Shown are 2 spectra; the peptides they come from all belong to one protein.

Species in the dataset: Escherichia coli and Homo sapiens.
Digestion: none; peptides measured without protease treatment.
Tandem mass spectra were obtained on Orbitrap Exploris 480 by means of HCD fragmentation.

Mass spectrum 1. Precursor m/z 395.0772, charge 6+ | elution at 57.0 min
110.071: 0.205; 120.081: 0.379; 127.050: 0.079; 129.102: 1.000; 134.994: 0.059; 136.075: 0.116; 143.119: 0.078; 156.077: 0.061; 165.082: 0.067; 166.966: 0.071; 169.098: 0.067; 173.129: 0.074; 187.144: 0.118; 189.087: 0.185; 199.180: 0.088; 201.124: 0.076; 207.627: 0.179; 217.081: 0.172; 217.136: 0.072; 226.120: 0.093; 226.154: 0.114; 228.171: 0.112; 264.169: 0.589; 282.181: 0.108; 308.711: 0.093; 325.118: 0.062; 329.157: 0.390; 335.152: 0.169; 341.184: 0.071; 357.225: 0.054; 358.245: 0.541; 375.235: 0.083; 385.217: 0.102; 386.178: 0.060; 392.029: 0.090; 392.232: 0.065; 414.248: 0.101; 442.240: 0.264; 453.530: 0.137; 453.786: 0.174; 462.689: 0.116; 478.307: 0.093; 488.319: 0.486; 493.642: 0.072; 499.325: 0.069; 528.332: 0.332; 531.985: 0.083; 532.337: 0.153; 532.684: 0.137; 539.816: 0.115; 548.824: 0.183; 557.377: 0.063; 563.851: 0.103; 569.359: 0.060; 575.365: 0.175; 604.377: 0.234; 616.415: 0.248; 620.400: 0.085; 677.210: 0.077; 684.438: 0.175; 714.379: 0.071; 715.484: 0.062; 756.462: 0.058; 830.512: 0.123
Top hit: GDRLLSEVKKLAPKDVKIRIS (very strong)
Peak assignments: 375.235: y3, 488.319: y4, 616.415: y5, 308.711: y5++, 715.484: y6, 358.245: y6++, 830.512: y7, 528.332: y9++, 563.851: y10++, 684.438: y12++, 499.325: y13+++, 575.365: y15+++, 604.377: y16+++, 329.157: b3, 165.082: b3++, 442.240: b4, 201.124: y2-H2O, 357.225: y3-H2O, 156.077: b3-H2O++, 414.248: a4, 282.181: internal LAP, 341.184: internal PKD, 385.217: internal DRL

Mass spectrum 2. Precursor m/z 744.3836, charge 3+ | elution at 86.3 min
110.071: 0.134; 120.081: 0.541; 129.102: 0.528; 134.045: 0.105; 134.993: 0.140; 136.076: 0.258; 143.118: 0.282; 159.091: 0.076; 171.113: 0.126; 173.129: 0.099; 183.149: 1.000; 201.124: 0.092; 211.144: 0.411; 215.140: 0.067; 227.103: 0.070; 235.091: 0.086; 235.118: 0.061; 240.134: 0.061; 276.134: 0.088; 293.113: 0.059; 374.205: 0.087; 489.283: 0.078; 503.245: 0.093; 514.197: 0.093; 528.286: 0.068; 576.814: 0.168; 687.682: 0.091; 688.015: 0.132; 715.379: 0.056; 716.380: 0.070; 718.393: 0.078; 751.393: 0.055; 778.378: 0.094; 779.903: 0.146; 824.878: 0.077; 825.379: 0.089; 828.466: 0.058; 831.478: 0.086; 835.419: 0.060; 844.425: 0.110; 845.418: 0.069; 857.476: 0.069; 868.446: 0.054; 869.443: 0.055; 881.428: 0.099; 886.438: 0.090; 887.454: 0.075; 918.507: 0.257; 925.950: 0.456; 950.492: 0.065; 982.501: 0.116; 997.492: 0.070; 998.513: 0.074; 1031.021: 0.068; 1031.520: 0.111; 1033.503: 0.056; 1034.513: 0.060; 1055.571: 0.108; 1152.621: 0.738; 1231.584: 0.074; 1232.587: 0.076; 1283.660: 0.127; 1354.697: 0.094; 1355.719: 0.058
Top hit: AVPIYEGFAMPHSIMRIDIA (very strong)
Peak assignments: 718.393: y6, 831.478: y7, 918.507: y8, 1055.571: y9, 528.286: y9++, 1152.621: y10, 576.814: y10++, 1283.660: y11, 1354.697: y12, 751.393: y13++, 779.903: y14++, 844.425: y15++, 925.950: y16++, 982.501: y17++, 1031.021: y18++, 687.682: y18+++, 171.113: b2, 835.419: y15-H2O++, 143.118: a2, 173.129: internal SI-CO, 183.149: internal PI-CO, 201.124: internal SI, 211.144: internal PI, 235.118: internal PH, 276.134: internal GFA, 293.113: internal YE, 110.071: H immonium, 120.081: F immonium, 136.076: Y immonium, 688.015: y18+++ isotope, 1031.520: y18++ isotope

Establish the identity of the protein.
Alpha-centractin (ACTR1A, P61163, Homo sapiens).

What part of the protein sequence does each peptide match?
AVPIYEGFAMPHSIMRIDIA (167-186), GDRLLSEVKKLAPKDVKIRIS (311-331).

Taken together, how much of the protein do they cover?
They cover 41 of 376 residues (11%).